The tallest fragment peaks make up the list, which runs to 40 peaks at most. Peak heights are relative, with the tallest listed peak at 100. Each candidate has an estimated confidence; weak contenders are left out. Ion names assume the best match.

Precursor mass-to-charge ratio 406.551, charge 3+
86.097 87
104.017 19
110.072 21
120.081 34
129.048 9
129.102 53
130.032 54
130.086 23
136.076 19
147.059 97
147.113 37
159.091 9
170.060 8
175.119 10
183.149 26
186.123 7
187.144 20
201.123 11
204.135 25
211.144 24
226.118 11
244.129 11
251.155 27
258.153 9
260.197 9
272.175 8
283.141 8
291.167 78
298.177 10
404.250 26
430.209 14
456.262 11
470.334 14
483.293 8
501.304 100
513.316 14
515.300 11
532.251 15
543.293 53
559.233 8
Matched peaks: 147.11 y1 +K, 204.14 y2 +G, 291.17 y3 +S, 404.25 y4 +L, 501.30 y5 +P, 251.16 y5^2+, 244.13 b2 +DK, 430.21 b3 +W, 543.29 b4 +L, 129.10 y1-H2O, 130.09 y1-NH3, 186.12 y2-H2O, 483.29 y5-H2O, 226.12 b2-H2O, 515.30 a4, 183.15 int. PL-CO, 201.12 int. LS, 211.14 int. PL, 298.18 int. PLS, 86.10 imm(L/I), 159.09 imm(W)
Likeliest peptide: DKWLC[Propionamide]PLSGK
P(correct): 0.99
Formula: C55H88N14O15S
Monoisotopic mass: 1216.6274 Da
Explained intensity: 63%
Source protein: Serrate RNA effector molecule homolog (SRRT, Q9BXP5)
Protein positions: 711-720
Taxon: Homo sapiens
Neutral mass: 1216.631 Da
Order not fixed by the main ion series: D1-K2

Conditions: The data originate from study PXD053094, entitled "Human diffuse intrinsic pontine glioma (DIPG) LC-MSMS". Material from Homo sapiens was analysed. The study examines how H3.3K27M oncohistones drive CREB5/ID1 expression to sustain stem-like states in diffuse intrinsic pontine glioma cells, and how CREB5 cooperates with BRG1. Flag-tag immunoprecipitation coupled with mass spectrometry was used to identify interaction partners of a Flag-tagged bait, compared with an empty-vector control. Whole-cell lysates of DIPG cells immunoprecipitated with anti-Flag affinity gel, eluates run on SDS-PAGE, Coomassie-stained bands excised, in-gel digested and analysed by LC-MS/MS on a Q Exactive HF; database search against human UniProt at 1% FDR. Recorded for this sample: material: anti-Flag immunoprecipitate from whole-cell lysate; extract: Flag affinity pull-down, SDS-PAGE gel bands. Enzymatic digestion was performed using trypsin. Fragmentation by HCD; spectra measured on Q Exactive HF.